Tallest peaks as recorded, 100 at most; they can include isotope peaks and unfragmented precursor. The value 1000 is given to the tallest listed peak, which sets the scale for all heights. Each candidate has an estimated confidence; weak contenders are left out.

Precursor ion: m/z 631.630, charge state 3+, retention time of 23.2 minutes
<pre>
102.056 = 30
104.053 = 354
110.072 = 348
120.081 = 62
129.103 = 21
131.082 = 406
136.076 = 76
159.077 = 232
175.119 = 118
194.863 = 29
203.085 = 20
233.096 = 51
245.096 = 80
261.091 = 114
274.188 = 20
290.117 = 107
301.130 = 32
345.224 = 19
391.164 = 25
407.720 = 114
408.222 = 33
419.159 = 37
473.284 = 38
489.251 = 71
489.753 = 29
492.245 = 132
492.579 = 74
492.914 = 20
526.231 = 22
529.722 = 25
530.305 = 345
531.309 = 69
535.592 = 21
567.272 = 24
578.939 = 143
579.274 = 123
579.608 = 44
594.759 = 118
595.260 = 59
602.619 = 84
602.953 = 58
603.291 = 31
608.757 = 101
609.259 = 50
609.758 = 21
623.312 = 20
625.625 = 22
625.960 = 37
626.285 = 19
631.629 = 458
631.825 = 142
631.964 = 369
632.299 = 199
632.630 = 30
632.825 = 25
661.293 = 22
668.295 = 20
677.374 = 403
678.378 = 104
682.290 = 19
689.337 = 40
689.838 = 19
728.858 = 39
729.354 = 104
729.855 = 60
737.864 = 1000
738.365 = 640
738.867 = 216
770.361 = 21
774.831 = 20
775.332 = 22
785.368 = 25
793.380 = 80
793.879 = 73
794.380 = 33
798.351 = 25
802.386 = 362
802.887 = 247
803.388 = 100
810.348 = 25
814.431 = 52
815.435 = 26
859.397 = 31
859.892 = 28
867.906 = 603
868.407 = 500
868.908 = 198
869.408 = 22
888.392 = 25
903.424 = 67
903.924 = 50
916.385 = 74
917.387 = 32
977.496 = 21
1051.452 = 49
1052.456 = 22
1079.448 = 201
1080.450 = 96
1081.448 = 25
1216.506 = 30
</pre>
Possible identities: {"SAMEPDREYHFGQAVR": "99%"}
Elemental formula: C81H121N25O26S | Share of listed intensity explained: 92% | Backbone bonds with an ion: 13 of 15 | Source protein: Complement factor H (CFH, P08603) | Residues: 160-175 | Neutral mass: 1891.868 Da | Order taken from the database: D6-E8
Ions assigned: 175.119 = y1 | 274.188 = y2 | 345.224 = y3 | 473.284 = y4 | 530.305 = y5 | 677.374 = y6 | 814.431 = y7 | 407.720 = y7²⁺ | 977.496 = y8 | 489.251 = y8²⁺ | 689.337 = y11²⁺ | 737.864 = y12²⁺ | 802.386 = y13²⁺ | 867.906 = y14²⁺ | 578.939 = y14³⁺ | 903.424 = y15²⁺ | 602.619 = y15³⁺ | 159.077 = b2 | 290.117 = b3 | 419.159 = b4 | 916.385 = b8 | 1079.448 = b9 | 1216.506 = b10 | 608.757 = b10²⁺ | 682.290 = b11²⁺ | 774.831 = b13²⁺ | 810.348 = b14²⁺ | 623.312 = y10-NH3²⁺ | 728.858 = y12-H2O²⁺ | 729.354 = y12-NH3²⁺ | 793.380 = y13-H2O²⁺ | 859.397 = y14-NH3²⁺ | 131.082 = a2 | 391.164 = a4 | 888.392 = a8 | 1051.452 = a9 | 625.625 = p-H2O³⁺ | 631.629 = p³⁺ | 203.085 = int(AM) | 233.096 = int(ME-CO) | 261.091 = int(ME) | 301.130 = int(YH) | 661.293 = int(PDREY) | 798.351 = int(PDREYH) | 102.056 = immonium E | 104.053 = immonium M | 110.072 = immonium H | 120.081 = immonium F | 136.076 = immonium Y | 408.222 = y7²⁺ iso1 | 489.753 = y8²⁺ iso1 | 531.309 = y5 iso1 | 579.274 = y14³⁺ iso1 | 579.608 = y14³⁺ iso2 | 602.953 = y15³⁺ iso1 | 603.291 = y15³⁺ iso2 | 609.259 = b10²⁺ iso1 | 609.758 = b10²⁺ iso2 | 625.960 = p-H2O³⁺ iso1 | 631.964 = p³⁺ iso1 | 632.299 = p³⁺ iso2 | 632.630 = p³⁺ iso3 | 678.378 = y6 iso1 | 689.838 = y11²⁺ iso1 | 729.855 = y12-NH3²⁺ iso1 | 738.365 = y12²⁺ iso1 | 738.867 = y12²⁺ iso2 | 775.332 = b13²⁺ iso1 | 793.879 = y13-H2O²⁺ iso1 | 794.380 = y13-H2O²⁺ iso2 | 802.887 = y13²⁺ iso1 | 803.388 = y13²⁺ iso2 | 815.435 = y7 iso1 | 859.892 = y14-NH3²⁺ iso1 | 868.407 = y14²⁺ iso1 | 868.908 = y14²⁺ iso2 | 869.408 = y14²⁺ iso3 | 903.924 = y15²⁺ iso1 | 917.387 = b8 iso1 | 1052.456 = a9 iso1 | 1080.450 = b9 iso1 | 1081.448 = b9 iso2

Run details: This sample is of Homo sapiens origin. The fragmentation method was HCD.